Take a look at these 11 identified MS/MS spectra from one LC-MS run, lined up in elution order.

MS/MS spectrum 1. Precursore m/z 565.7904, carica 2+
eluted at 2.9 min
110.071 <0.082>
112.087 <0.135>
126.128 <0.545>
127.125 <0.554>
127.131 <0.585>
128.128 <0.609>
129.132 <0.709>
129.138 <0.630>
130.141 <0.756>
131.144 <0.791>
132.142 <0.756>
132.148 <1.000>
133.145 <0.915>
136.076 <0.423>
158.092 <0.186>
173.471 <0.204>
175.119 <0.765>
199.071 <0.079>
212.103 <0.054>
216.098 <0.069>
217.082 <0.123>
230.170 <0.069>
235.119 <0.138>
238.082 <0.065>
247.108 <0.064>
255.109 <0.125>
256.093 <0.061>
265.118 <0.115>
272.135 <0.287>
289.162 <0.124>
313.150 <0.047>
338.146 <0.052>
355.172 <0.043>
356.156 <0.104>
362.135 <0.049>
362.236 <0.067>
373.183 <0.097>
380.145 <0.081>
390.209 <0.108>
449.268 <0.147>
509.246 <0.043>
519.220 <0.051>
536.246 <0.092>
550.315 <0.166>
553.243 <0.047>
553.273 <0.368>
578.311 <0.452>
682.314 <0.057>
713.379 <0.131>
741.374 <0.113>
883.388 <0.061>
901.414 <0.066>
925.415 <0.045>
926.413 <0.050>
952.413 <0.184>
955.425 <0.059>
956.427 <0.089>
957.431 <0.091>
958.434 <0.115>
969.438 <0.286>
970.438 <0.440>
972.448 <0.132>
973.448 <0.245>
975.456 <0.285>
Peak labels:
m/z 175.119: y1+
m/z 289.162: y2+
m/z 390.209: y3+
m/z 553.273: y4+
m/z 682.314: y5+
m/z 362.236: b1+
m/z 449.268: b2+
m/z 578.311: b3+
m/z 741.374: b4+
m/z 158.092: y1-NH3+
m/z 272.135: y2-NH3+
m/z 373.183: y3-NH3+
m/z 536.246: y4-NH3+
m/z 550.315: a3+
m/z 713.379: a4+
m/z 362.135: int SEY-H2O
m/z 380.145: int SEY
m/z 112.087: immonium R-NH3
m/z 136.076: immonium Y
Peptide: (+304.21)-GSEYTNR [secure]
Precursor neutral mass: 1129.566 Da

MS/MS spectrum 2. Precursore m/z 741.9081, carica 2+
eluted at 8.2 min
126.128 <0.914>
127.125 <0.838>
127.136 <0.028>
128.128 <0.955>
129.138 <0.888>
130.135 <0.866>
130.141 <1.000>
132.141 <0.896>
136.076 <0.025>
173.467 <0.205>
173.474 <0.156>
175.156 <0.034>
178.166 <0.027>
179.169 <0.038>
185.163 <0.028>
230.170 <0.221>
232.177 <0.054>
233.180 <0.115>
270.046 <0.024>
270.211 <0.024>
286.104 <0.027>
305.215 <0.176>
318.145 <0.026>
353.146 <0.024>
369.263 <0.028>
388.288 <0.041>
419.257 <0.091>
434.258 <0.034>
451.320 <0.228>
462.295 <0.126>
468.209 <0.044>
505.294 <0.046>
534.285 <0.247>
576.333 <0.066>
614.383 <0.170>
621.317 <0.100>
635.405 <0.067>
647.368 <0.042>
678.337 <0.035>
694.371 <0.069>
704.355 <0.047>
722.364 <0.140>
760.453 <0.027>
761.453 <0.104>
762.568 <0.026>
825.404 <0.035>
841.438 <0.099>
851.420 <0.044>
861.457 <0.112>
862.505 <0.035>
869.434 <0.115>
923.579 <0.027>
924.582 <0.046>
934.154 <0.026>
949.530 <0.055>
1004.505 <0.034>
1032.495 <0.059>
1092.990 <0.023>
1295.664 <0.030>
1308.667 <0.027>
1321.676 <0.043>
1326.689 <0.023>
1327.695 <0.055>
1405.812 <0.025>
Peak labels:
m/z 451.320: y1+
m/z 614.383: y2+
m/z 761.453: y3+
m/z 862.505: y4+
m/z 949.530: y5+
m/z 419.257: b1+
m/z 534.285: b2+
m/z 621.317: b3+
m/z 722.364: b4+
m/z 869.434: b5+
m/z 1032.495: b6+
m/z 704.355: b4-H2O+
m/z 851.420: b5-H2O+
m/z 694.371: a4+
m/z 841.438: a5+
m/z 1004.505: a6+
m/z 136.076: immonium Y
m/z 305.215: cleaved tag
Peptide: (+304.21)-NDSTFYK(+304.21) [probable]
Organism: Saccharomyces cerevisiae
Precursor neutral mass: 1481.802 Da

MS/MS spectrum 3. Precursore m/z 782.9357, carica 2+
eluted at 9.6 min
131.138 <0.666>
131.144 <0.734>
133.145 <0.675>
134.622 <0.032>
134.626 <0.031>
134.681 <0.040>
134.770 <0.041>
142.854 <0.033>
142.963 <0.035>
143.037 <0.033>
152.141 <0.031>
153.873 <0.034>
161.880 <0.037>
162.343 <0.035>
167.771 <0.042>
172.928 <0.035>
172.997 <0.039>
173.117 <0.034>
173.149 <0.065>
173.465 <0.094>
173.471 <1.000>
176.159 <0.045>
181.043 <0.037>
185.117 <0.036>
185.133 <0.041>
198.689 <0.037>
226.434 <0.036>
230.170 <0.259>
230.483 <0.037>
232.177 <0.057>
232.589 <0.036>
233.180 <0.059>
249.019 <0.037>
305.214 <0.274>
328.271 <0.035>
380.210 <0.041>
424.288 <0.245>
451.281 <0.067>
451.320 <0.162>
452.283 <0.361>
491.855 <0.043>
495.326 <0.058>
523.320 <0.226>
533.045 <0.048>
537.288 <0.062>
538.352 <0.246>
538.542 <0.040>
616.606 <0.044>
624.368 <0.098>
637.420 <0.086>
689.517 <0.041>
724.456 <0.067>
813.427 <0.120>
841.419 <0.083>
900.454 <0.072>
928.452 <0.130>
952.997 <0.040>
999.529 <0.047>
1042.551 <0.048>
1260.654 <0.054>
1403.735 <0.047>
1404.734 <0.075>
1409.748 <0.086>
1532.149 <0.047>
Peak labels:
m/z 451.320: y1+
m/z 538.352: y2+
m/z 637.420: y3+
m/z 724.456: y4+
m/z 1042.551: y7+
m/z 452.283: b1+
m/z 523.320: b2+
m/z 624.368: b3+
m/z 841.419: b5+
m/z 928.452: b6+
m/z 424.288: a1+
m/z 495.326: a2+
m/z 813.427: a5+
m/z 900.454: a6+
m/z 305.214: cleaved tag
Peptide: (+304.21)-FATGC(+57.02)SVSK(+304.21) [secure]
Organism: Saccharomyces cerevisiae
Precursor neutral mass: 1563.857 Da

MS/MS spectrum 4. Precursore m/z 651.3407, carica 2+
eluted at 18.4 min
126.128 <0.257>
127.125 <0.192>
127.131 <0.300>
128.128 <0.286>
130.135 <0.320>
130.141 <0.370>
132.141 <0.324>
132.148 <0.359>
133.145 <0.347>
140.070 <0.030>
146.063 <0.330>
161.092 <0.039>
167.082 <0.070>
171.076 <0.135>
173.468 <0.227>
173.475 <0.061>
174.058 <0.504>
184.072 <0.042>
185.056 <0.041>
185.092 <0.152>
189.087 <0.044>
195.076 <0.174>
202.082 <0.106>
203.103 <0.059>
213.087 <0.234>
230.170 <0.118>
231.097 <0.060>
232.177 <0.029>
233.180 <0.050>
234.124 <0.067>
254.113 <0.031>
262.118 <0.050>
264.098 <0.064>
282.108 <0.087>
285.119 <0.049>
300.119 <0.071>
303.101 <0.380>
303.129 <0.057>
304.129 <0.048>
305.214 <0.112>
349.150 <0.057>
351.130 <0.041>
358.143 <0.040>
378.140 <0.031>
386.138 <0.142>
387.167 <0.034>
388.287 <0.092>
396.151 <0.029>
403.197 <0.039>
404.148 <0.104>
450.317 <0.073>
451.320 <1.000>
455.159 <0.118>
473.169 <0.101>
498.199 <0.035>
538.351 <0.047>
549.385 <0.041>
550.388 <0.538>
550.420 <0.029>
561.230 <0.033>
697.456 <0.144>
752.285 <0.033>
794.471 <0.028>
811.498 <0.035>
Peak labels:
m/z 451.320: y1+
m/z 550.388: y2+
m/z 697.456: y3+
m/z 811.498: y4+
m/z 174.058: b1+
m/z 303.101: b2+
m/z 404.148: b3+
m/z 752.285: b6+
m/z 794.471: y4-NH3+
m/z 386.138: b3-H2O+
m/z 473.169: b4-H2O+
m/z 146.063: a1+
m/z 285.119: int TSN-H2O
m/z 303.129: int TSN
m/z 349.150: int SNF
m/z 305.214: cleaved tag
Peptide: (+42.01)-METSNFVK(+304.21) [secure]
Organism: Saccharomyces cerevisiae
Precursor neutral mass: 1300.667 Da

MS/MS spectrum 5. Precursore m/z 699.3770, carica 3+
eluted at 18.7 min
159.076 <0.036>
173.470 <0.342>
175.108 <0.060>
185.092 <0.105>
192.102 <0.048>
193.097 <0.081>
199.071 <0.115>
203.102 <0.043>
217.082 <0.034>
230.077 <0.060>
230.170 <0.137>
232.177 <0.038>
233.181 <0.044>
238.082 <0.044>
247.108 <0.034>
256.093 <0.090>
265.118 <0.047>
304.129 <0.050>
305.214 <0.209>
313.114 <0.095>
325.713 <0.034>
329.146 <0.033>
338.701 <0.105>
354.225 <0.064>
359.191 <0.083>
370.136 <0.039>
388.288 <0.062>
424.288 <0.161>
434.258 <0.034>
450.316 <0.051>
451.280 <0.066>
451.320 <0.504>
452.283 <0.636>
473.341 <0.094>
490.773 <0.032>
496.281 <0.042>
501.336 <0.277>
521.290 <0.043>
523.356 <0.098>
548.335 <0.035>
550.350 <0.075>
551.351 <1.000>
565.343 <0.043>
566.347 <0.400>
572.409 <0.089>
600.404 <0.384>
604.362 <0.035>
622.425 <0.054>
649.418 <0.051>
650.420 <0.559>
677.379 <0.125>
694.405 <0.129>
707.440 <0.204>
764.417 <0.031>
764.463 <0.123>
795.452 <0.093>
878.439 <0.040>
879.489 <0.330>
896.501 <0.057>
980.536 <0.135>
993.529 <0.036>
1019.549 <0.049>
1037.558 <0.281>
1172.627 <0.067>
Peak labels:
m/z 451.320: y1+
m/z 566.347: y2+
m/z 694.405: y3+
m/z 795.452: y4+
m/z 896.501: y5+
m/z 452.283: b1+
m/z 551.351: b2+
m/z 650.420: b3+
m/z 707.440: b4+
m/z 764.463: b5+
m/z 879.489: b6+
m/z 980.536: b7+
m/z 1037.558: b8+
m/z 548.335: y2-H2O+
m/z 677.379: y3-NH3+
m/z 338.701: y3-H2O++
m/z 1019.549: b8-H2O+
m/z 424.288: a1+
m/z 523.356: a2+
m/z 622.425: a3+
m/z 159.076: int TG
m/z 175.108: int TT-CO
m/z 185.092: int TT-H2O
m/z 199.071: int DT-H2O
m/z 203.102: int TT
m/z 217.082: int DT
m/z 230.077: int GGD
m/z 247.108: int YT-H2O
m/z 265.118: int YT
m/z 329.146: int VGGD
m/z 305.214: cleaved tag
Peptide: (+304.21)-FVVGGDTGYTTQDK(+304.21) [secure]
Organism: Saccharomyces cerevisiae
Precursor neutral mass: 2095.109 Da

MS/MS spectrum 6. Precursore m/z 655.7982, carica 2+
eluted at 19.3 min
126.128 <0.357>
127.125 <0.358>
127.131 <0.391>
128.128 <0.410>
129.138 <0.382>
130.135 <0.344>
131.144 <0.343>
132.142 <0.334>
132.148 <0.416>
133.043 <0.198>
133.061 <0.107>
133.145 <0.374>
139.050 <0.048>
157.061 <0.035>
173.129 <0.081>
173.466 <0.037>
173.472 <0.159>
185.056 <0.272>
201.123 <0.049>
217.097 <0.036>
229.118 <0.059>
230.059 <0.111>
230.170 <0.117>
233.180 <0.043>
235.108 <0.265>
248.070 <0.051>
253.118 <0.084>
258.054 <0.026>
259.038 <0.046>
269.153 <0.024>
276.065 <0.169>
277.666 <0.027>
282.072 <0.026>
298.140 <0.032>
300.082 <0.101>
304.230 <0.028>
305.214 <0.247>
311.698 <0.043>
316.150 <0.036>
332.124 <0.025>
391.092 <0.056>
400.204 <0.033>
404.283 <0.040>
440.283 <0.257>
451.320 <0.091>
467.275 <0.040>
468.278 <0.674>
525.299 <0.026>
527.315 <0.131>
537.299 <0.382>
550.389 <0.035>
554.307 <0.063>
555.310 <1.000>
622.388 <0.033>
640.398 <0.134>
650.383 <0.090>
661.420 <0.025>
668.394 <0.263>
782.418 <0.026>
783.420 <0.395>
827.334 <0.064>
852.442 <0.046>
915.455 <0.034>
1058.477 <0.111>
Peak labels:
m/z 253.118: y2+
m/z 468.278: b1+
m/z 555.310: b2+
m/z 668.394: b3+
m/z 783.420: b4+
m/z 1058.477: b6+
m/z 235.108: y2-H2O+
m/z 537.299: b2-H2O+
m/z 650.383: b3-H2O+
m/z 440.283: a1+
m/z 527.315: a2+
m/z 640.398: a3+
m/z 298.140: int SLD-H2O
m/z 316.150: int SLD
m/z 391.092: int DC(+57.02)D
m/z 133.043: immonium C(cam)
m/z 305.214: cleaved tag
Peptide: (+304.21)-YSLDC(+57.02)DFS [secure]
Organism: Saccharomyces cerevisiae
Precursor neutral mass: 1309.582 Da

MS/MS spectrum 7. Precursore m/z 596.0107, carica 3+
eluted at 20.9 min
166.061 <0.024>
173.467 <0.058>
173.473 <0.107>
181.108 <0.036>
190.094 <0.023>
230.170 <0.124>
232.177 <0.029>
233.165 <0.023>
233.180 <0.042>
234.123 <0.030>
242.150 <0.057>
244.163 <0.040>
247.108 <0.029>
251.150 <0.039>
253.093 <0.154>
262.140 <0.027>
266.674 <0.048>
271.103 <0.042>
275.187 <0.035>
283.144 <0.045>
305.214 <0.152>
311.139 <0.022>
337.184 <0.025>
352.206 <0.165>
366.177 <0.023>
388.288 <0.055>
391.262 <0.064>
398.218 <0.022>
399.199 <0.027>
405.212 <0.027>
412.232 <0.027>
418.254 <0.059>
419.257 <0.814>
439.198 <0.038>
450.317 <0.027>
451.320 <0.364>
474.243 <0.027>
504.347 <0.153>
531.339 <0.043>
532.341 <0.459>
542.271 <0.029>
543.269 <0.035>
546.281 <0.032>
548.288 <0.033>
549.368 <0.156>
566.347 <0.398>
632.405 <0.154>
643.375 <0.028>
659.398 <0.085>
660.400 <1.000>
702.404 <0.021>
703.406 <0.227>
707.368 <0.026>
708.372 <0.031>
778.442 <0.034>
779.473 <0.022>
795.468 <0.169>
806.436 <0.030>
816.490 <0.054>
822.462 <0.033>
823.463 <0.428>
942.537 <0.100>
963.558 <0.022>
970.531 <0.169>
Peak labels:
m/z 451.320: y1+
m/z 566.347: y2+
m/z 703.406: y3+
m/z 352.206: y3++
m/z 816.490: y4+
m/z 963.558: y5+
m/z 419.257: b1+
m/z 532.341: b2+
m/z 660.400: b3+
m/z 823.463: b4+
m/z 970.531: b5+
m/z 643.375: b3-NH3+
m/z 806.436: b4-NH3+
m/z 391.262: a1+
m/z 504.347: a2+
m/z 632.405: a3+
m/z 795.468: a4+
m/z 942.537: a5+
m/z 242.150: int LQ
m/z 251.150: int IH
m/z 253.093: int HD
m/z 283.144: int YF-CO
m/z 311.139: int YF
m/z 366.177: int IHD
m/z 398.218: int FIH
m/z 405.212: int LQY
m/z 439.198: int QYF
m/z 305.214: cleaved tag
Peptide: (+304.21)-NLQYFIHDK(+304.21) [secure]
Organism: Saccharomyces cerevisiae
Precursor neutral mass: 1785.010 Da

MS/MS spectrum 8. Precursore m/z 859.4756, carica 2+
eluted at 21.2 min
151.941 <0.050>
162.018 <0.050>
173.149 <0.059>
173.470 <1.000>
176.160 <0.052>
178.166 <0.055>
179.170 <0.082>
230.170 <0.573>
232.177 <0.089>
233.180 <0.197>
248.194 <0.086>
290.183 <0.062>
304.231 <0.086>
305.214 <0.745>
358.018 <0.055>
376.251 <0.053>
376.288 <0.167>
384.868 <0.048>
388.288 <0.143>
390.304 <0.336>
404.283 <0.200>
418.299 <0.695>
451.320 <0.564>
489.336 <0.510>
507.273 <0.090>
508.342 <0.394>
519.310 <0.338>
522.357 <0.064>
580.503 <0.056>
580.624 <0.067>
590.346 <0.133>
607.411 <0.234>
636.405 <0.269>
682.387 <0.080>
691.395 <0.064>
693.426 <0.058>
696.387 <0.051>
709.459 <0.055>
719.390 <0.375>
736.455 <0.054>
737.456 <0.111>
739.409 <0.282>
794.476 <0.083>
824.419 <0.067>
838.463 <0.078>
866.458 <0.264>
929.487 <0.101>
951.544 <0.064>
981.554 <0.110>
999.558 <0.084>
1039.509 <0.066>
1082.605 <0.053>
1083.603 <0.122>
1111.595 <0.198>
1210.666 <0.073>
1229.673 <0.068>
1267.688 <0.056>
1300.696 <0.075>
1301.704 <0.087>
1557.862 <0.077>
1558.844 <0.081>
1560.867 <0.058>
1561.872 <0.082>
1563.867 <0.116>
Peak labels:
m/z 451.320: y1+
m/z 522.357: y2+
m/z 682.387: y3+
m/z 739.409: y4+
m/z 999.558: y6+
m/z 404.283: b1+
m/z 519.310: b2+
m/z 590.346: b3+
m/z 719.390: b4+
m/z 866.458: b5+
m/z 376.288: a1+
m/z 691.395: a4+
m/z 838.463: a5+
m/z 305.214: cleaved tag
Peptide: (+304.21)-VDAEFIGC(+57.02)AK(+304.21) [secure]
Organism: Saccharomyces cerevisiae
Precursor neutral mass: 1716.937 Da

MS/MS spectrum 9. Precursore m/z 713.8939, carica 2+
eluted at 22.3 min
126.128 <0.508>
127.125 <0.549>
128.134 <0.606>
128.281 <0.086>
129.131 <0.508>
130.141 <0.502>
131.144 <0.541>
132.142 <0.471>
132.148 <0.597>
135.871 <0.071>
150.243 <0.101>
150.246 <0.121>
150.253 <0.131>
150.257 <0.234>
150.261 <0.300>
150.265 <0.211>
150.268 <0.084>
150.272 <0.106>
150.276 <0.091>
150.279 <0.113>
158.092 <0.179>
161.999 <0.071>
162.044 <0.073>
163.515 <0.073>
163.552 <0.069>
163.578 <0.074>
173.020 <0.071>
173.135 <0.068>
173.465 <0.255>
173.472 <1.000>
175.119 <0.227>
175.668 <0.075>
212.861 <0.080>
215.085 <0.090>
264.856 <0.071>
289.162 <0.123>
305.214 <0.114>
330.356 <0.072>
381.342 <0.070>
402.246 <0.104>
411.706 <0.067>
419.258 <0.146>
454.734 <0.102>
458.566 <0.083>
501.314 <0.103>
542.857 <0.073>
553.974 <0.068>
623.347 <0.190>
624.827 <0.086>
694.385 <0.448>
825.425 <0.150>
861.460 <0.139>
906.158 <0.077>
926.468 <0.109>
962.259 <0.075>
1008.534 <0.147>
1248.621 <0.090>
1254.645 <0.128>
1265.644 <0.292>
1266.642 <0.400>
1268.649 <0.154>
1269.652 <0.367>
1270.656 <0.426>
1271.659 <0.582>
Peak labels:
m/z 175.119: y1+
m/z 289.162: y3+
m/z 402.246: y4+
m/z 501.314: y5+
m/z 861.460: y9+
m/z 1008.534: y10+
m/z 419.258: b1+
m/z 623.347: b3+
m/z 694.385: b4+
m/z 825.425: b5+
m/z 926.468: b6+
m/z 158.092: y1-NH3+
m/z 305.214: cleaved tag
Peptide: (+304.21)-NFGAMTVLGGR [secure]
Organism: Saccharomyces cerevisiae
Precursor neutral mass: 1425.773 Da

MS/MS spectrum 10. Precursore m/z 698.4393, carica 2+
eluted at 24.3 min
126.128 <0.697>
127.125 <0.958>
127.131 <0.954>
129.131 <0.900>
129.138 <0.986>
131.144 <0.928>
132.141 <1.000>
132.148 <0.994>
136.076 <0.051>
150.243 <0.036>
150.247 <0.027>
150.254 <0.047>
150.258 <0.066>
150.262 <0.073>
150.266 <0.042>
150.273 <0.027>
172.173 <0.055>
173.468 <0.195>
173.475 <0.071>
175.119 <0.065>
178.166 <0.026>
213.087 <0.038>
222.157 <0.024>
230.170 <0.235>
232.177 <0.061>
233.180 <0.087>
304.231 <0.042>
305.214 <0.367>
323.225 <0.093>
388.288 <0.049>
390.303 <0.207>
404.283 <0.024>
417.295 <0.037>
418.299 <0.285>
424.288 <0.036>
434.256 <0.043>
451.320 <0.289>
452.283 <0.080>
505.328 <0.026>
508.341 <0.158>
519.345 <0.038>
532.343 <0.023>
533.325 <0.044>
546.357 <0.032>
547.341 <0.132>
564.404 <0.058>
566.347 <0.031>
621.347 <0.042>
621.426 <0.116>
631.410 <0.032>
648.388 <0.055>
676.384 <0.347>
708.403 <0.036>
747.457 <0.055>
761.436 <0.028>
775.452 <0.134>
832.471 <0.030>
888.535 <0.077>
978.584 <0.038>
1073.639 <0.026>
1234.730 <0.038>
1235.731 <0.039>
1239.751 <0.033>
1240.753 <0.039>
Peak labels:
m/z 451.320: y1+
m/z 508.341: y2+
m/z 621.426: y3+
m/z 978.584: y6+
m/z 418.299: b1+
m/z 547.341: b2+
m/z 676.384: b3+
m/z 775.452: b4+
m/z 888.535: b5+
m/z 390.303: a1+
m/z 519.345: a2+
m/z 648.388: a3+
m/z 747.457: a4+
m/z 305.214: cleaved tag
Peptide: (+304.21)-IEEVLGK(+304.21) [secure]
Organism: Saccharomyces cerevisiae
Precursor neutral mass: 1394.864 Da

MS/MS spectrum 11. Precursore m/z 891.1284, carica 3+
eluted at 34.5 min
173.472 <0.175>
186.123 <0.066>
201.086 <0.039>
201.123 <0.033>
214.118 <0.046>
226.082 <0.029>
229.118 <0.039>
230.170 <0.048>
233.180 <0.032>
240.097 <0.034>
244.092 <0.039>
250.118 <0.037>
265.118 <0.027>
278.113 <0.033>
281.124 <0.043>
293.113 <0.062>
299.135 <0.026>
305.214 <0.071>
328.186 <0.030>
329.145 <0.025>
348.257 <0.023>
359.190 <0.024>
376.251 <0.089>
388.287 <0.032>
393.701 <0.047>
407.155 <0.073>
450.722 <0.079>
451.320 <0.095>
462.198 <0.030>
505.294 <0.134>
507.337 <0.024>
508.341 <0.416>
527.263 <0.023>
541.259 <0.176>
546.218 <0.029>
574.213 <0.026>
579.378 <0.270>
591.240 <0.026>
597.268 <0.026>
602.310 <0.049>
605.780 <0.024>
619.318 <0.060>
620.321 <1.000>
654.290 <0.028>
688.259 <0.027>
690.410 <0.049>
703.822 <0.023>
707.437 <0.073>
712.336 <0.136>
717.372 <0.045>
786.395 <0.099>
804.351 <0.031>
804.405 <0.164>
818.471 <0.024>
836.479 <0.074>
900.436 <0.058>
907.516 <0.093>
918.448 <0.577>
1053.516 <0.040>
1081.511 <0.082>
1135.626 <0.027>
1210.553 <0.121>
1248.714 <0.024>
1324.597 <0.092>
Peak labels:
m/z 451.320: y1+
m/z 508.341: y2+
m/z 579.378: y3+
m/z 707.437: y4+
m/z 836.479: y5+
m/z 907.516: y6+
m/z 1135.626: y8+
m/z 1248.714: y9+
m/z 376.251: b1+
m/z 505.294: b2+
m/z 620.321: b3+
m/z 717.372: b4+
m/z 804.405: b5+
m/z 918.448: b6+
m/z 1081.511: b7+
m/z 1210.553: b8+
m/z 1324.597: b9+
m/z 690.410: y4-NH3+
m/z 818.471: y5-H2O+
m/z 602.310: b3-H2O+
m/z 786.395: b5-H2O+
m/z 900.436: b6-H2O+
m/z 348.257: a1+
m/z 1053.516: a7+
m/z 186.123: int NV-CO
m/z 201.086: int AE
m/z 201.123: int ID-CO
m/z 214.118: int NV
m/z 226.082: int EN-H2O
m/z 229.118: int ID
m/z 244.092: int EN
m/z 250.118: int NY-CO
m/z 265.118: int YE-CO
m/z 278.113: int NY
m/z 281.124: int PSN-H2O
m/z 293.113: int YE
m/z 299.135: int PSN
m/z 328.186: int VID
m/z 329.145: int AEQ
m/z 407.155: int NYE
m/z 462.198: int PSNY
m/z 591.240: int PSNYE
m/z 305.214: cleaved tag
Peptide: (+304.21)-AEDPSNYENVIDIAEQAGK(+304.21) [secure]
Organism: Saccharomyces cerevisiae
Precursor neutral mass: 2670.363 Da

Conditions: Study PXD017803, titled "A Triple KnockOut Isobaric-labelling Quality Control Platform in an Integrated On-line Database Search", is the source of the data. Material from Saccharomyces cerevisiae was analysed. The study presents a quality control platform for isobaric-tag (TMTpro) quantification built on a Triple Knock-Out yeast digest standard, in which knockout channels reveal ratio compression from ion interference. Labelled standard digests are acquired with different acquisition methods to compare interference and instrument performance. Proteolysis: trypsin. Note that fragmentation was by HCD.